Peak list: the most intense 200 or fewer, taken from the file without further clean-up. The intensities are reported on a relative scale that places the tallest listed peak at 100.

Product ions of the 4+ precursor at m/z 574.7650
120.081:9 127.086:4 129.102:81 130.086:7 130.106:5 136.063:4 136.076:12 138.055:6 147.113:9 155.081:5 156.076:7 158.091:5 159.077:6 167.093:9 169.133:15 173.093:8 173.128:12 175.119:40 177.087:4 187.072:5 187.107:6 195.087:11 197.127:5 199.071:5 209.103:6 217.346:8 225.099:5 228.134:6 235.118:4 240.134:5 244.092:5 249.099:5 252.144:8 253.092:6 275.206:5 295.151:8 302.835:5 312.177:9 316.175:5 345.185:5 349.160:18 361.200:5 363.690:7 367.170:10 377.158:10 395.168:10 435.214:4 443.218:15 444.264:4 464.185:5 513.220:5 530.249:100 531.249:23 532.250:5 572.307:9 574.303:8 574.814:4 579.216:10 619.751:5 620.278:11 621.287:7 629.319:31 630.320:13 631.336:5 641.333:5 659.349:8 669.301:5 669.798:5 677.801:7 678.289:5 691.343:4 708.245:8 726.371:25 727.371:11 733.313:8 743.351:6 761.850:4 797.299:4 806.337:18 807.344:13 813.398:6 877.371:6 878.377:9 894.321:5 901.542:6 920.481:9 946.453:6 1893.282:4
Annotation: 175.119 y1 | 312.177 y2 | 443.218 y3 | 530.249 y4 | 629.319 y5 | 726.371 y6 | 363.690 y6++ | 813.398 y7 | 395.168 b4 | 797.299 b8 | 678.289 b13++ | 158.091 y1-NH3 | 295.151 y2-NH3 | 513.220 y4-NH3 | 377.158 b4-H2O | 464.185 b5-H2O | 579.216 b6-H2O | 894.321 b9-H2O | 619.751 b12-H2O++ | 733.313 b14-H2O++ | 173.093 a2 | 367.170 a4 | 159.077 int AD-CO | 167.093 int GH-CO | 169.133 int PV-CO | 187.072 int AD | 187.107 int SV | 195.087 int GH | 197.127 int PV | 225.099 int HS | 228.134 int VQ | 345.185 int TRS | 531.249 y4 isotope | 532.250 y4 2nd isotope | 630.320 y5 isotope | 727.371 y6 isotope
Peptide call: EAGHSDEADTRSVQSPVSMHR (confidence 0.99)
Modified residues: none
Elemental formula: C91H146N32O36S
Precursor error: +0.5 ppm
Explained intensity: 51%
Residues the ladder does not order: E1-H4, S5-A8, D9-V13

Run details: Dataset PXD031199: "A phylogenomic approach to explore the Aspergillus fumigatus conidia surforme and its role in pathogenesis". The sample: material: conidial surface peptides (trypsin shaving); medium: potato dextrose agar. The proteins were cleaved with trypsin. Instrument = Q Exactive HF.